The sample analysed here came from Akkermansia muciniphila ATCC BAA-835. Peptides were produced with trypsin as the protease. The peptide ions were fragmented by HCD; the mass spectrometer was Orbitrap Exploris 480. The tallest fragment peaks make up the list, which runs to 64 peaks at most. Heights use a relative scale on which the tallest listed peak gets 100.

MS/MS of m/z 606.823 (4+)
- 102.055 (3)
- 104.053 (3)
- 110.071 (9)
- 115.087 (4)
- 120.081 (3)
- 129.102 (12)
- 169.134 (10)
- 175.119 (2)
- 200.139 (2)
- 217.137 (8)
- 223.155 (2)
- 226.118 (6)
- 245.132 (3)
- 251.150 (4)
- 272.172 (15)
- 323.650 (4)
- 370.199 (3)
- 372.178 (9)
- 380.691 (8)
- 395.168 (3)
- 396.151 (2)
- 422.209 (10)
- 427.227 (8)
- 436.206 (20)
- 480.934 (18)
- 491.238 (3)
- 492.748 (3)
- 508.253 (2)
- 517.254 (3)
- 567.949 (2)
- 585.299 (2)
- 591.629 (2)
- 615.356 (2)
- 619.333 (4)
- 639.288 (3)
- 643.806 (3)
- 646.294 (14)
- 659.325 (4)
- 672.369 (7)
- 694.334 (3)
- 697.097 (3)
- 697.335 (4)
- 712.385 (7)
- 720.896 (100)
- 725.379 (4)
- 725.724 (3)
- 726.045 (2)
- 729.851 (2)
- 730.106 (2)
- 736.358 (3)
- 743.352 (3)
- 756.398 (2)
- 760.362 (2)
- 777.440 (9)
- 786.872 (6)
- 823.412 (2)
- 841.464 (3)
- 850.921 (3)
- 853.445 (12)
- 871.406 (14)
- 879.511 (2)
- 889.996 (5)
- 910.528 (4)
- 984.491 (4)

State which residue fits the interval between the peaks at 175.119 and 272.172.
The observed gap, 97.053, agrees with the residue mass of proline (P), 97.053.

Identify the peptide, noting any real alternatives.
HLHEEPQIPNYRPHYKLPR
Est. probability: 0.99

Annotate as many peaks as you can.
mz,ion
175.119,y1
272.172,y2
910.528,y7
672.369,y10²⁺
720.896,y11²⁺
480.934,y11³⁺
777.440,y12²⁺
841.464,y13²⁺
889.996,y14²⁺
725.379,y17³⁺
251.150,b2
517.254,b4
646.294,b5
323.650,b5²⁺
743.352,b6
372.178,b6²⁺
871.406,b7
436.206,b7²⁺
984.491,b8
492.748,b8²⁺
712.385,y11-NH3²⁺
370.199,b3-H2O
223.155,a2
226.118,int. PQ
396.151,int. HEE
102.055,E immonium
110.071,H immonium
Probably mixed in: LMAGHELATEGFAKGQTGSSAMPHKMNAR (5+), giving b2 245.132, y4 491.238, y5 619.333, b6 639.288, y6 756.398, b8 823.412, y7 853.445